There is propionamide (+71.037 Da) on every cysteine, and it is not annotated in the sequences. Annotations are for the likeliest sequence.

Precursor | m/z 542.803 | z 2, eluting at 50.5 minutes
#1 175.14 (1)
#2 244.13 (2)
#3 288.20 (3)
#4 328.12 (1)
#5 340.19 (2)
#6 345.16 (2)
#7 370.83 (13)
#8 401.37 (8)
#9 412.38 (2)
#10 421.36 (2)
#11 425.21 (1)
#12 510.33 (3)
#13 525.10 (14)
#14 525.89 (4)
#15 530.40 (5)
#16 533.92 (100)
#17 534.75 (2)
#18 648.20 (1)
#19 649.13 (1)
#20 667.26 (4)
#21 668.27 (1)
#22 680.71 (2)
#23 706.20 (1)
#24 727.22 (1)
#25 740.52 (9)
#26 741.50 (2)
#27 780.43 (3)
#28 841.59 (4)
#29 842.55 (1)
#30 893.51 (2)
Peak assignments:
m/z 175.14: y1
m/z 288.20: y2
m/z 401.37: y3
m/z 530.40: y4
m/z 740.52: y6
m/z 370.83: y6²⁺
m/z 841.59: y7
m/z 421.36: y7²⁺
m/z 667.26: b6-NH3
m/z 780.43: b7-NH3
m/z 533.92: precursor-H2O²⁺
m/z 668.27: b6-NH3 isotope
m/z 741.50: y6 isotope
m/z 842.55: y7 isotope
ID: QDTPLELIR
Chance of being right: 99%
Modified residues: none | Formula: C47H81N13O16 | Matched intensity: 80% | Cleavages seen: 6 of 8 | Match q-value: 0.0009

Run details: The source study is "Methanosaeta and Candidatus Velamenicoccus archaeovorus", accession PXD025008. Conditions of this sample: run type: fraction series; organism: Methanosaeta and Candidatus Velamenicoccus archaeovorus (enrichment culture); material: cells; medium: methanogenic medium with limonene as carbon source; fraction: gel slice 10. Enzyme used for proteolysis: trypsin. Acquired on LTQ Orbitrap Velos with CID. Fragment masses are of low resolution, good to about 0.5 m/z.